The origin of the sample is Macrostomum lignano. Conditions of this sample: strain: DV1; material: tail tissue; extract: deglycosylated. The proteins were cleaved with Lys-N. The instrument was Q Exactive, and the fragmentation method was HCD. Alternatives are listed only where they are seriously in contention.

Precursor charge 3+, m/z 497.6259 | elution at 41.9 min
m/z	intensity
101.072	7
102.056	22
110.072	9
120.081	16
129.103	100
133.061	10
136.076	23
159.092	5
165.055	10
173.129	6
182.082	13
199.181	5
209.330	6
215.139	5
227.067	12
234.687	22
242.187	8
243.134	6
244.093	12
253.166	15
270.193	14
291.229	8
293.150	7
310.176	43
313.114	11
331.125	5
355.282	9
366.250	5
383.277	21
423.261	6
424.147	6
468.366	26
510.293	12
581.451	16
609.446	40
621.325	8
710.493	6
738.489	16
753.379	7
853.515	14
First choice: IRLILEDQSIKY
How sure: 0.99
Runners-up: none found
Modifications: none
Formula: C68H115N17O20
Calculated mass: 1489.8504 Da
Share of listed intensity explained: 59%
Bond coverage: 9 of 11
Residues the ladder does not order: I1-R2
Assigned peaks: 182.082 is y1 +Y, 310.176 is y2 +K, 423.261 is y3 +I, 510.293 is y4 +S, 753.379 is y6 +DQ, 270.193 is b2 +IR, 383.277 is b3 +L, 609.446 is b5 +IL, 738.489 is b6 +E, 853.515 is b7 +D, 293.150 is y2-17, 621.325 is y5-17, 253.166 is b2-17, 366.250 is b3-17, 355.282 is a3, 581.451 is a5, 710.493 is a6, 215.139 is internal-LE-28, 242.187 is internal-IK, 243.134 is internal-LE, 244.093 is internal-DQ, 313.114 is internal-DQS-18, 331.125 is internal-DQS, 101.072 is imm. Q, 102.056 is imm. E, 136.076 is imm. Y